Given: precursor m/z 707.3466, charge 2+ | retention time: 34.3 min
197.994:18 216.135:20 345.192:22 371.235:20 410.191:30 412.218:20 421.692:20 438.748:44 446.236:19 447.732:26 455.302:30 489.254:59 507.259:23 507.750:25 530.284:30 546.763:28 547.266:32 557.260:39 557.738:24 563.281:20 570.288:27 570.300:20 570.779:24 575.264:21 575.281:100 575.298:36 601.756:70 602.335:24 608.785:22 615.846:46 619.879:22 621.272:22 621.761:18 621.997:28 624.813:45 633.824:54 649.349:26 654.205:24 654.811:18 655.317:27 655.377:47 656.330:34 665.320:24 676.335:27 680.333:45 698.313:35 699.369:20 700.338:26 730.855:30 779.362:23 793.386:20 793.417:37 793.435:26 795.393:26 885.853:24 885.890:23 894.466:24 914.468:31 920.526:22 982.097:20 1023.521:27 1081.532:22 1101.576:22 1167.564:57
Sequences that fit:
  HQATLELTESGVE 99%
Mods: none
Formula: C59H96N16O24
Intensity explained: 26%
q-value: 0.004
Protein match: Serpin family G member 1 (SERPING1, A0AAA9TZ37)
Protein positions: 422-434
Measured neutral mass: 1412.679 Da
Assigned peaks: 621.272 [y_6]; 680.333 [b_6]; 793.417 [b_7 +L]; 894.466 [b_8 +T]; 447.732 [b_8 2+]; 1023.521 [b_9 +E]; 1167.564 [b_11 +SG]; 633.824 [b_12 2+ +V]; 546.763 [b_10-H2O 2+]; 547.266 [b_10-NH3 2+]; 575.281 [b_11-H2O 2+]; 624.813 [b_12-H2O 2+]

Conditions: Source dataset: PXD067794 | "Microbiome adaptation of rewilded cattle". The origin of the sample is Bos taurus. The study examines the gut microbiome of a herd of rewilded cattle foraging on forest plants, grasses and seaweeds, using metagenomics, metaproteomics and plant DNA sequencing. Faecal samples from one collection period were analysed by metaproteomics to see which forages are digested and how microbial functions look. Sample conditions: material: feces; setting: rewilded free-ranging herd, forest and coastal foraging; extract: microbial cell protein, in-gel tryptic digest. Proteins were digested with trypsin. Instrument used: timsTOF Pro.